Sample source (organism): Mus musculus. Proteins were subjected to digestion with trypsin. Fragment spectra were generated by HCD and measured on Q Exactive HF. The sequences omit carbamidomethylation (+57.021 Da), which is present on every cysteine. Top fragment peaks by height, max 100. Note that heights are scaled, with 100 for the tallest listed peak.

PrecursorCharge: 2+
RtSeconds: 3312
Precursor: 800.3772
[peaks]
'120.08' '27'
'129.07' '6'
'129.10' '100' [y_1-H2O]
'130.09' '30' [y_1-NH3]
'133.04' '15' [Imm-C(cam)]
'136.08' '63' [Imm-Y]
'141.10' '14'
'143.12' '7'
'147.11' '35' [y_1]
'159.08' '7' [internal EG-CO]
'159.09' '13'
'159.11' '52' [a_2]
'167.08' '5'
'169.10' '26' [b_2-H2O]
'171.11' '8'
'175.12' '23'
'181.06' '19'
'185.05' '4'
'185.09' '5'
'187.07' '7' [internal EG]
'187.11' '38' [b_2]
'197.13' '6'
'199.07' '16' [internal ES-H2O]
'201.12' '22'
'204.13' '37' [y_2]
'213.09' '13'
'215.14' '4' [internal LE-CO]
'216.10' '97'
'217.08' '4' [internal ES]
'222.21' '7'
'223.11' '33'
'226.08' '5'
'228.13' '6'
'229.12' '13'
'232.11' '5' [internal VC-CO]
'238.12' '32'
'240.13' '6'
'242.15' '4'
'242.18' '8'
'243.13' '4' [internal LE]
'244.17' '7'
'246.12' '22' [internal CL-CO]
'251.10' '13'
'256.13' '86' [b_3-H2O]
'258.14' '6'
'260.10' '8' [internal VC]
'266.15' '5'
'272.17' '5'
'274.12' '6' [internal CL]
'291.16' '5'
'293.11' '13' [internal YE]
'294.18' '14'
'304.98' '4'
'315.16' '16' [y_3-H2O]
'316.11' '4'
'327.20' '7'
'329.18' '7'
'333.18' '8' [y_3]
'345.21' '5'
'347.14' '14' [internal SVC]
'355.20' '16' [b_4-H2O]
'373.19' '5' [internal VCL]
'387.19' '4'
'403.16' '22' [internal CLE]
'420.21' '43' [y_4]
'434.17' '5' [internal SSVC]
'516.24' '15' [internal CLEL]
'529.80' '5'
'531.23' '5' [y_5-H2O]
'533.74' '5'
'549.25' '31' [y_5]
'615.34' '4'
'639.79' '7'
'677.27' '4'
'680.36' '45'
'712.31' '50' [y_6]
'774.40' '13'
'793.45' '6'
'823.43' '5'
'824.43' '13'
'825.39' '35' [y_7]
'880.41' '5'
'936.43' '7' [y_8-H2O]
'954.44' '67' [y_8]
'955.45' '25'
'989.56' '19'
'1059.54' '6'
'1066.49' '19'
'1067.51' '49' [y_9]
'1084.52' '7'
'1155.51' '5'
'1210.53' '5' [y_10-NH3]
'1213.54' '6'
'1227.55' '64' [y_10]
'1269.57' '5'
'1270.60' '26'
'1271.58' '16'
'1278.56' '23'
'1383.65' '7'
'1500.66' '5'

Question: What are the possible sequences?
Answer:
* VSSVCLELYESEGK: 0.99

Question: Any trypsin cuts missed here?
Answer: Missed cleavages: none.